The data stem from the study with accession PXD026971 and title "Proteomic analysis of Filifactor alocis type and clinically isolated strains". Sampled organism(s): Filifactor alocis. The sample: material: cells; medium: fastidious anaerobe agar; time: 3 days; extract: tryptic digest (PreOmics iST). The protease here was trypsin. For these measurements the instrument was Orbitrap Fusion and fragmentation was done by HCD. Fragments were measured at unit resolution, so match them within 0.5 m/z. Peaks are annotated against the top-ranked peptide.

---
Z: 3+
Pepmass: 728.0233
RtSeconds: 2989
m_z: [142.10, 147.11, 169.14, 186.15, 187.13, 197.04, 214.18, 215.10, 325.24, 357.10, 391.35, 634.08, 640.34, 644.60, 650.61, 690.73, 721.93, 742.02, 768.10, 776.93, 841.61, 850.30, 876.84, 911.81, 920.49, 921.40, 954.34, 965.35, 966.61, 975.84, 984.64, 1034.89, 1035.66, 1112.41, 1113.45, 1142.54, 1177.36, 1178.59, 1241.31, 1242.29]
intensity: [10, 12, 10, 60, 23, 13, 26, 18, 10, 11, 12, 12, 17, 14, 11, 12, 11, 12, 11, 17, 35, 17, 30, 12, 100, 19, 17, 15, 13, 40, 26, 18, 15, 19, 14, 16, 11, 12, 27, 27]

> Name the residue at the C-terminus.
K, that is, lysine.

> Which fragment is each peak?
147.11 is y1; 954.34 is y8; 1142.54 is y10; 640.34 is y11^2; 776.93 is y14^2; 841.61 is y15^2; 876.84 is y16^2; 920.49 is y17^2; 984.64 is y18^2; 1034.89 is y19^2; 197.04 is b2-H2O; 325.24 is b3-H2O; 690.73 is y12^2 or y19^3; 975.84 is y18-H2O^2 or y18-NH3^2

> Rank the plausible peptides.
ITQSAEATTHSTDLYSDTLK
How sure: 99%

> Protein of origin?
2,4-diaminopentanoate dehydrogenase C-terminal domain-containing protein (HMPREF0389_01077, D6GQV1), residues 230 to 249.

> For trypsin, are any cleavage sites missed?
No, none.

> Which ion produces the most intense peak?
You are looking at y17^2 at m/z 920.49, which corresponds to the last 17 residues (SAEATTHSTDLYSDTLK), charge 2+.